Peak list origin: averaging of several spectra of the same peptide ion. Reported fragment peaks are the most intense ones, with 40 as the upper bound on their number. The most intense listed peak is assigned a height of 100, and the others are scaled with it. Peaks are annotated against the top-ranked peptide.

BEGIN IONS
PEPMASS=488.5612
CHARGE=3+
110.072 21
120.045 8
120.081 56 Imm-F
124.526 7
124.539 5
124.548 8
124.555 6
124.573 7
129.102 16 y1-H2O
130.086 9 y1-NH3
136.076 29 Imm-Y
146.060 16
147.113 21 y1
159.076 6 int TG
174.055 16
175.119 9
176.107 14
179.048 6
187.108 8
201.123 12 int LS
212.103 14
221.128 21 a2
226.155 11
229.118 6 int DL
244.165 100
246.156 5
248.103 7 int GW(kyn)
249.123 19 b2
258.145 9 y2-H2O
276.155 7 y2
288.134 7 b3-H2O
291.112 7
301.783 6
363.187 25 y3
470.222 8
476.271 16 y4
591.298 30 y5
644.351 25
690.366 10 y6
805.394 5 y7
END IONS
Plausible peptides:
#1 FTGW(kyn)YDVDLSEK - near certain
Modified residues: oxidation to kynurenine on W4 | Molecular formula: C67H94N14O23 | Backbone bonds with an ion: 8 of 11 | Residues whose order the peaks leave open: F1-T2, G3-Y5

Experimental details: Sampled organism(s): Escherichia coli. Fragmentation method: HCD.